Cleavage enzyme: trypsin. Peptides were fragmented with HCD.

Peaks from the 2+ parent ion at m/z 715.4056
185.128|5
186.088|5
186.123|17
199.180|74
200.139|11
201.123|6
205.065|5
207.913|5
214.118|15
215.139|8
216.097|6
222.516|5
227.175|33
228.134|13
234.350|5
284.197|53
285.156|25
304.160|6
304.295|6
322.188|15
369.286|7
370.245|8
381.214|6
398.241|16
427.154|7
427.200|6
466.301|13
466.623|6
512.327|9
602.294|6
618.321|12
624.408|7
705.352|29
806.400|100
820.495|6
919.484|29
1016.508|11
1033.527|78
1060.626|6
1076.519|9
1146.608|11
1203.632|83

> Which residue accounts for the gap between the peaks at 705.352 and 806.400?
The gap is 101.048, which matches threonine (T), residue mass 101.048.

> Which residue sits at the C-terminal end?
Arginine, R.

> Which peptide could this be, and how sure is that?
IIGLNITSSQVER
Estimated probability: 99%

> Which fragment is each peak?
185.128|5 unknown
186.088|5 unknown
186.123|17 unknown
199.180|74 a2
200.139|11 int(LN-CO)
201.123|6 unknown
205.065|5 unknown
207.913|5 unknown
214.118|15 unknown
215.139|8 int(IT)
216.097|6 int(SQ)
222.516|5 unknown
227.175|33 b2
228.134|13 int(LN)
234.350|5 unknown
284.197|53 b3
285.156|25 int(GLN)
304.160|6 y2
304.295|6 unknown
322.188|15 unknown
369.286|7 unknown
370.245|8 unknown
381.214|6 unknown
398.241|16 int(IGLN)
427.154|7 unknown
427.200|6 unknown
466.301|13 unknown
466.623|6 unknown
512.327|9 unknown
602.294|6 unknown
618.321|12 y5
624.408|7 b6
705.352|29 y6
806.400|100 y7
820.495|6 unknown
919.484|29 y8
1016.508|11 y9-NH3
1033.527|78 y9
1060.626|6 unknown
1076.519|9 unknown
1146.608|11 y10
1203.632|83 y11